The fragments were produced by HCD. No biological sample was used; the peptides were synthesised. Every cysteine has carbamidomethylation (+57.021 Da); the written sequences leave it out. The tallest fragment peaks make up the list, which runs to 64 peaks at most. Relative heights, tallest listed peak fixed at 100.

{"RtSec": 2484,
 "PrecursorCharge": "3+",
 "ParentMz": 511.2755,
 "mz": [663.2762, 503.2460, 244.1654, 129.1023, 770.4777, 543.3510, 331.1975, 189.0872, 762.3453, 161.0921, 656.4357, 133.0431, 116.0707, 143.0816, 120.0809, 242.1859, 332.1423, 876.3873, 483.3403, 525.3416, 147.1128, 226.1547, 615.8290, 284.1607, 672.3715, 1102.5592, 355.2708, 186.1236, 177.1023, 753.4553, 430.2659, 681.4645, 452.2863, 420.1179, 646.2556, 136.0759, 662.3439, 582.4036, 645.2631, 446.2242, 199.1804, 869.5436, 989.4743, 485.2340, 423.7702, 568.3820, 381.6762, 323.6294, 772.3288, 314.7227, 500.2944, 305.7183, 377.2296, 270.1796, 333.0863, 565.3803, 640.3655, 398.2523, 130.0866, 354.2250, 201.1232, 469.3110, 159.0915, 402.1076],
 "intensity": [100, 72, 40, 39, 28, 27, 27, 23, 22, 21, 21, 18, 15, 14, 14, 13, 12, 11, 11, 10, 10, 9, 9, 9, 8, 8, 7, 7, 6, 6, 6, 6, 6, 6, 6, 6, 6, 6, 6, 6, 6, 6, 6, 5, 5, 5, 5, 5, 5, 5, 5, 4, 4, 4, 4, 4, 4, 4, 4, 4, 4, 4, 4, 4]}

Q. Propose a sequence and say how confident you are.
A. STLKLINVCGDSPK [99%]

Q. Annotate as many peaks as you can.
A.
| m/z | ion |
|---|---|
| 129.1023 | y1-H2O |
| 130.0866 | y1-NH3 |
| 133.0431 | imm(C(cam)) |
| 147.1128 | y1 |
| 161.0921 | a2 |
| 189.0872 | b2 |
| 226.1547 | y2-H2O |
| 242.1859 | internal LK |
| 244.1654 | y2 |
| 284.1607 | b3-H2O |
| 323.6294 | y6-NH3(2+) |
| 331.1975 | y3 |
| 332.1423 | y6(2+) |
| 333.0863 | internal CGD |
| 355.2708 | internal LKL |
| 377.2296 | b7-NH3(2+) |
| 381.6762 | y7(2+) |
| 420.1179 | internal CGDS |
| 430.2659 | b4 |
| 446.2242 | y4 |
| 469.3110 | internal KLIN |
| 485.2340 | y5-H2O |
| 503.2460 | y5 |
| 525.3416 | b5-H2O |
| 543.3510 | b5 |
| 615.8290 | y11(2+) |
| 645.2631 | y6-H2O |
| 646.2556 | y6-NH3 |
| 656.4357 | b6 |
| 663.2762 | y6 |
| 672.3715 | y12(2+) |
| 753.4553 | b7-NH3 |
| 762.3453 | y7 |
| 770.4777 | b7 |
| 869.5436 | b8 |
| 876.3873 | y8 |
| 989.4743 | y9 |
| 1102.5592 | y10 |

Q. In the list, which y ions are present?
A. y1, y2, y3, y4, y5, y6, y7, y8, y9, y10, y11 and y12.

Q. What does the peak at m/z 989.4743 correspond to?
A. m/z 989.4743 corresponds to y9, i.e. the last 9 residues (INVCGDSPK), charge 1+.